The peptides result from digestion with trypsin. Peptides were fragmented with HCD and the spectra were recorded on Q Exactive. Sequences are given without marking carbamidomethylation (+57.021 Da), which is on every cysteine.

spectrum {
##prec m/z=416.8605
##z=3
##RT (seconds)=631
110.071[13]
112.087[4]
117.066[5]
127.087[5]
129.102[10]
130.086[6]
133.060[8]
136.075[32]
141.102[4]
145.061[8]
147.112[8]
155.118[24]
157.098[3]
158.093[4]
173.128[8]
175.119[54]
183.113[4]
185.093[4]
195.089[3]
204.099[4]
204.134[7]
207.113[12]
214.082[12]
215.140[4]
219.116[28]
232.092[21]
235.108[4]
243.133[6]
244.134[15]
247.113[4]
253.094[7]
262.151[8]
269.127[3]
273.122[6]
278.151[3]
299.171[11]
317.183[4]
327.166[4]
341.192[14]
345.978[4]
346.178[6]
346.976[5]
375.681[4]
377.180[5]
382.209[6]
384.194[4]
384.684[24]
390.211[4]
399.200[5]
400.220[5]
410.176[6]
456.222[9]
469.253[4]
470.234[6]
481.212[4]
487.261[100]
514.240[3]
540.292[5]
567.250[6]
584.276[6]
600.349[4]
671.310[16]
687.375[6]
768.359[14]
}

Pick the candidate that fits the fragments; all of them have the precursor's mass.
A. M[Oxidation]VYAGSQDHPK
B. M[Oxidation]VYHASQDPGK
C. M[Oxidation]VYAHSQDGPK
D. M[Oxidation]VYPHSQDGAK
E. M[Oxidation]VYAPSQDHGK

Answer: E, M[Oxidation]VYAPSQDHGK. b and y ions matched: 6 for A, 4 for B, 6 for C, 3 for D and 11 for E.

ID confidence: almost certain
Peak assignments: 147.11: y1, 204.13: y2, 341.19: y3, 456.22: y4, 584.28: y5, 671.31: y6, 768.36: y7, 384.68: y7++, 247.11: b2, 410.18: b3, 481.21: b4, 129.10: y1-H2O, 130.09: y1-NH3, 567.25: y5-NH3, 375.68: y7-H2O++, 183.11: b2-CH4SO, 346.18: b3-CH4SO, 219.12: a2, 110.07: immonium H, 136.08: immonium Y